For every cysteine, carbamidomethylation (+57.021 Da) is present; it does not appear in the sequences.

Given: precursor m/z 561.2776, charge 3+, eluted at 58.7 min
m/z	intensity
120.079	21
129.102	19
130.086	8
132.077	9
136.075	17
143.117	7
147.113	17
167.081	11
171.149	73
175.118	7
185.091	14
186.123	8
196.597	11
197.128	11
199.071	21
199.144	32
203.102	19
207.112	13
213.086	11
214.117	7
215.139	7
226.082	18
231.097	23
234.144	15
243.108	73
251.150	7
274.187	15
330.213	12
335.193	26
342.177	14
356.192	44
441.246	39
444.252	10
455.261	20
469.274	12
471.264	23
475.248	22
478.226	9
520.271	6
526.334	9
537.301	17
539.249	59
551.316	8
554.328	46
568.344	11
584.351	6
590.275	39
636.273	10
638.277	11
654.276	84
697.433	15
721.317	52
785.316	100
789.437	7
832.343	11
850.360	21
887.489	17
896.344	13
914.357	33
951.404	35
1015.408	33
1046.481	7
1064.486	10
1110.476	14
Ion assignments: y1-H2O (129.102); y1-NH3 (130.086); y1 (147.113); a2 (171.149); int(VN-CO) (186.123); int(LT-H2O) (197.128); b2 (199.144); int(TE-CO) (203.102); int(TE-H2O) (213.086); int(VN) (214.117); int(LT) (215.139); int(TE) (231.097); y2 (234.144); int(NQ) (243.108); y3 (335.193); int(VNQ) (342.177); int(NQL) (356.192); b4 (441.246); int(VNQL) (455.261); int(NQLL) (469.274); y5-CH4SO (475.248); a5 (526.334); b5-NH3 (537.301); y5 (539.249); b5 (554.328); y6-CH4SO (590.275); y6-H2O (636.273); y6 (654.276); y7-CH4SO (721.317); y7 (785.316); y8-CH4SO (850.360); y8-H2O (896.344); y8 (914.357); y9-CH4SO (951.404); y9 (1015.408); y10-CH4SO (1064.486); y10-H2O (1110.476)
What it could be:
1) VVNQLLTEMDGM(ox)TSK (0.99)
PTMs: oxidation on M12 | Elemental formula: C69H120N18O26S2 | Mass error: +2.8 ppm | Bonds covered: 11 of 14 | Protein's organism: Sordaria macrospora

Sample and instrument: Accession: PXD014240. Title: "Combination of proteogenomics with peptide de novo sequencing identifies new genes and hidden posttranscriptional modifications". Taxonomy: Sordaria macrospora. The sample: strain: R19027 (wild type); genotype: wild type; genome: PRJNA391581; material: mycelium; time: 7 days; medium: BMM liquid medium; method: trypsin digestion, pH 8. Proteins were cut into peptides with trypsin.